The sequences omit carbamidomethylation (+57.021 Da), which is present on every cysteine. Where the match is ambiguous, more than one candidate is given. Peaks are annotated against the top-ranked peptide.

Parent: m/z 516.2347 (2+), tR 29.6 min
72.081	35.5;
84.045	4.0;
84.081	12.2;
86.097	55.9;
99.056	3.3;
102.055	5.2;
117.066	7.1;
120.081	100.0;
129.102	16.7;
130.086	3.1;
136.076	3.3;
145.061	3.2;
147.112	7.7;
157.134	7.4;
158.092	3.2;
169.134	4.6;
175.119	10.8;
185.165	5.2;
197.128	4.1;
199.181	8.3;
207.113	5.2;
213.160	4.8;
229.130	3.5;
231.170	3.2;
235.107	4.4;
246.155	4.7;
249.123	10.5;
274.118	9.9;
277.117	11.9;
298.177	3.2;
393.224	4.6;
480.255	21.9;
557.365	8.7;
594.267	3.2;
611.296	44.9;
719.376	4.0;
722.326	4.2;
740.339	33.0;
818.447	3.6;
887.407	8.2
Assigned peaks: 175.119 = y1 | 246.155 = y2 | 393.224 = y3 | 480.255 = y4 | 611.296 = y5 | 740.339 = y6 | 887.407 = y7 | 145.061 = b2 | 158.092 = y1-NH3 | 229.130 = y2-NH3 | 594.267 = y5-NH3 | 722.326 = y6-H2O | 274.118 = b3-H2O | 117.066 = a2 | 207.113 = internal SF-CO | 235.107 = internal SF | 249.123 = internal FE-CO | 277.117 = internal FE | 84.045 = Imm-E-H2O | 102.055 = Imm-E | 120.081 = Imm-F
Leading candidate: GSFEMSFAR - 99%
Mods: none
Molecular formula: C45H66N12O14S
Theoretical neutral mass: 1030.4542 Da
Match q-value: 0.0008
Source protein: Elongation factor G (fusA, E6MJ20)
Residues: 663-671

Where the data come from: Species in the dataset: Anaerostipes caccae and Pseudoramibacter alactolyticus. Protein cleavage by trypsin. The peptide ions were fragmented by HCD; the mass spectrometer was Q Exactive.